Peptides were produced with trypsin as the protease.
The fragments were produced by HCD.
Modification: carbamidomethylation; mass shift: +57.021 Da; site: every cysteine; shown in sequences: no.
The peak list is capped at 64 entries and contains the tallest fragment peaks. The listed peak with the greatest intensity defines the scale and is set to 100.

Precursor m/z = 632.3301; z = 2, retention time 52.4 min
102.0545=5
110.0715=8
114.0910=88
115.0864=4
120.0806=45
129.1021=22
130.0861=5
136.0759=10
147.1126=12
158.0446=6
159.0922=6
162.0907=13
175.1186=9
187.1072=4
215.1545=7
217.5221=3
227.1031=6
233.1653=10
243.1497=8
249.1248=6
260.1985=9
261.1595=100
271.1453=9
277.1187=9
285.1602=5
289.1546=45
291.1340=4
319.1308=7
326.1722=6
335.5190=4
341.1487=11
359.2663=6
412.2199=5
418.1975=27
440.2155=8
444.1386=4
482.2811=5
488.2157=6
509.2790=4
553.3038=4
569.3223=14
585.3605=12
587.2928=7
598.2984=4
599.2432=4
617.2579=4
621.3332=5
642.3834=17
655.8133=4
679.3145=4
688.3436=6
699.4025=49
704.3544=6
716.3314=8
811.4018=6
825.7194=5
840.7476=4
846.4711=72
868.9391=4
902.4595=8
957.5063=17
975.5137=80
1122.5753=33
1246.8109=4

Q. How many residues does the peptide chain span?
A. 11 residues long.

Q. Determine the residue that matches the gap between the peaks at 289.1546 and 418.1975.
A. The interval measures 129.0429 and matches glutamate (E), residue mass 129.0426.

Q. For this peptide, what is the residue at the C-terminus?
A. Lysine, written K.

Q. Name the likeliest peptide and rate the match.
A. {"[Acetyl]-VFEFGGPEVLK": "99%"}

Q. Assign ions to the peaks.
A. 102.0545 imm E | 114.0910 a1 | 120.0806 imm F | 129.1021 y1-18 | 130.0861 y1-17 | 147.1126 y1 | 227.1031 PE internal | 249.1248 FE-28 internal | 260.1985 y2 | 261.1595 a2 | 271.1453 b2-18 | 277.1187 FE internal | 289.1546 b2 | 326.1722 PEV internal | 359.2663 y3 | 418.1975 b3 | 585.3605 y5 | 642.3834 y6 | 679.3145 b6 | 699.4025 y7 | 846.4711 y8 | 957.5063 y9-18 | 975.5137 y9 | 1122.5753 y10

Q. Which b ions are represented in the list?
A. b2, b3 and b6.

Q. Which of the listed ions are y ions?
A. y1, y2, y3, y5, y6, y7, y8, y9 and y10.

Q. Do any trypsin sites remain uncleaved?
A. No missed sites.